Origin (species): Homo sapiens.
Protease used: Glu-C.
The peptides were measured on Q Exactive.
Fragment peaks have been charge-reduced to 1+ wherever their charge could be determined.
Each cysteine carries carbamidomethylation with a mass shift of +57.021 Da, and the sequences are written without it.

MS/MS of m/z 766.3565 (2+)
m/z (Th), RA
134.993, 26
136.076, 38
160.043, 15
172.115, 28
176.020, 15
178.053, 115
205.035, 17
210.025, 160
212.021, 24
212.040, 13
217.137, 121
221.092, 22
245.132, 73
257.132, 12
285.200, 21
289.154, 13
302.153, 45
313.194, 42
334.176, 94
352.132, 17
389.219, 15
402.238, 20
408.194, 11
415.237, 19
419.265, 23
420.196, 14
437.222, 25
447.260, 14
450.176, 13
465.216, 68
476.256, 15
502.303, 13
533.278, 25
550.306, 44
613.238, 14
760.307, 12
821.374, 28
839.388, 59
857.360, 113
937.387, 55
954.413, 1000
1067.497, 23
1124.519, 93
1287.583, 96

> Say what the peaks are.
450.176 y3 +CRD | 613.238 y4 +Y | 760.307 y5 +F | 857.360 y6 +P | 954.413 y7 +P | 1067.497 y8 +L | 1124.519 y9 +G | 1287.583 y10 +Y | 245.132 b2 +ML | 408.194 b3 +Y | 465.216 b4 +G | 937.387 y7-NH3 | 217.137 a2 | 437.222 a4 | 221.092 internal YG | 334.176 internal LYG | 447.260 internal LYGL | 821.374 internal PPFYCR | 136.076 imm. Y

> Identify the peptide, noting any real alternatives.
MLYGLPPFYCRD, 0.99

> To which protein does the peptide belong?
Serine/threonine-protein kinase Sgk3 (SGK3, Q96BR1), residues 354 to 365.